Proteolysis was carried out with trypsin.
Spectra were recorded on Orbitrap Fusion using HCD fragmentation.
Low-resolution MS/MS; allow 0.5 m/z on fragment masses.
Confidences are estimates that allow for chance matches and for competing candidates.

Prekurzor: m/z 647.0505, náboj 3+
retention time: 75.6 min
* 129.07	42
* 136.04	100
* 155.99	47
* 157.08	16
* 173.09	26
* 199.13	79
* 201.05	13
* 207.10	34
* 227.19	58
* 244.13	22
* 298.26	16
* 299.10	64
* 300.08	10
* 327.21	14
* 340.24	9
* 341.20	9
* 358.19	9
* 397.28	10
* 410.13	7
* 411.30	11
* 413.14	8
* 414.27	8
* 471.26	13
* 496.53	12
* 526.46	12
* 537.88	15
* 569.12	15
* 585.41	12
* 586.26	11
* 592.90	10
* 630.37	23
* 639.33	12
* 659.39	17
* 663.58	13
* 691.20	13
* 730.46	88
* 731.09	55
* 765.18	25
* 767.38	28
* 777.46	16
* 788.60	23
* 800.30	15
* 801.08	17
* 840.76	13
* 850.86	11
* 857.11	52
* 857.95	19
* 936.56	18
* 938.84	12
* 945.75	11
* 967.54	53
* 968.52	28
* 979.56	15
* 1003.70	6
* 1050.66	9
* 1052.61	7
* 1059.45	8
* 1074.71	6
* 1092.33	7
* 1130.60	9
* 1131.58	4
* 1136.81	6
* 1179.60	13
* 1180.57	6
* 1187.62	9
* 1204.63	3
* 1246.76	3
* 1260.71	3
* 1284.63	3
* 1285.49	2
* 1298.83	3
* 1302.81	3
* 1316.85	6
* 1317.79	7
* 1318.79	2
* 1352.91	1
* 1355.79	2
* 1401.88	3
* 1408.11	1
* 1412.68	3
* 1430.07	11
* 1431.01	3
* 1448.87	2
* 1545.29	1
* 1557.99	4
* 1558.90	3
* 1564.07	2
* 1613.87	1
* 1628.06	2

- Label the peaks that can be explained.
  155.99 (y1 +H), 397.28 (y3 +IK), 639.33 (y5 +LE), 936.56 (y8 +PSI), 1050.66 (y9 +N), 1302.81 (y11 +DH), 765.18 (y13++ +IL), 800.30 (y14++ +A), 857.11 (y15++ +L), 227.19 (b2 +II), 340.24 (b3 +L), 411.30 (b4 +A), 1003.70 (b9), 1284.63 (y11-H2O), 199.13 (a2), 585.41 (b11-H2O++ or y10-H2O++), 1187.62 (y10 or b11), 1285.49 (y11-H2O isotope)

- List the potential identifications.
  IILAILDHNPSILEIKH
Reliability: 99%

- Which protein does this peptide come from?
  Rab11 family-interacting protein 4 (Rab11fip4, Q8BQP8), residues 619 to 635.

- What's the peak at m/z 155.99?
  The m/z 155.99 peak is y1, meaning the last residue (H), charge 1+.

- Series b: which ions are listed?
  b2, b3, b4 and b9.